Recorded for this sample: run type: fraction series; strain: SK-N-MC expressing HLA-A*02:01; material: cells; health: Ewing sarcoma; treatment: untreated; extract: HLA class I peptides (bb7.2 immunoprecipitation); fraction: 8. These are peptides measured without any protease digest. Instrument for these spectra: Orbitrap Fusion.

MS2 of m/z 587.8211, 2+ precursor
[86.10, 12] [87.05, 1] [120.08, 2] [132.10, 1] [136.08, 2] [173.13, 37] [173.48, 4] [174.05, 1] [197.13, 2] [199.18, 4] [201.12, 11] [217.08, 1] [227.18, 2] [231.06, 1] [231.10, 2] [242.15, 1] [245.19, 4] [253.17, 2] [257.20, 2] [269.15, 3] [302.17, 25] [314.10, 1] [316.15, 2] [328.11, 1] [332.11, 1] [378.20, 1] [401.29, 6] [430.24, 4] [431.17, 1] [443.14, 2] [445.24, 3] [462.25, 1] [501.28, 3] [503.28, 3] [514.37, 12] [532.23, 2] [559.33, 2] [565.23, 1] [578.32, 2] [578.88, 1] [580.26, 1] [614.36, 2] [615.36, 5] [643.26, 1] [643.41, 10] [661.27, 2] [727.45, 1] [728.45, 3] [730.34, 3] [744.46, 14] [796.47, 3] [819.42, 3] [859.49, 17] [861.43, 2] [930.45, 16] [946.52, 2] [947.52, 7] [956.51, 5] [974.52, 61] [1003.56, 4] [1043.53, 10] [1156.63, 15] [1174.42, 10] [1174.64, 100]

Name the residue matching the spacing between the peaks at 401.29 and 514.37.
The distance between the peaks is 113.08, which fits the residue mass of leucine or isoleucine (L/I), 113.08.

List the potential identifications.
  SLDDTELRLL (99%)

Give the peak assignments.
precursor+ 1174.64
y8+ 974.52
a2+ 173.13
y7+ 859.49
b8+ 930.45
y6+ 744.46
imm. L/I 86.10
y4+ 514.37
b2+ 201.12
y5+ 643.41
b9+ 1043.53
y3+ 401.29
y8-H2O+ 956.51
y2+ 245.19
y2-H2O+ 227.18
b3+ 316.15
b5+ 532.23
internal-TE 231.10
b6+ 661.27
internal-DDT 332.11
y1+ 132.10
b6-H2O+ 643.26
b4+ 431.17
internal-DDT-H2O 314.10
internal-DD 231.06
internal-DT 217.08

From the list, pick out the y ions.
y1, y2, y3, y4, y5, y6, y7 and y8.

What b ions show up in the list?
b2, b3, b4, b5, b6, b8 and b9.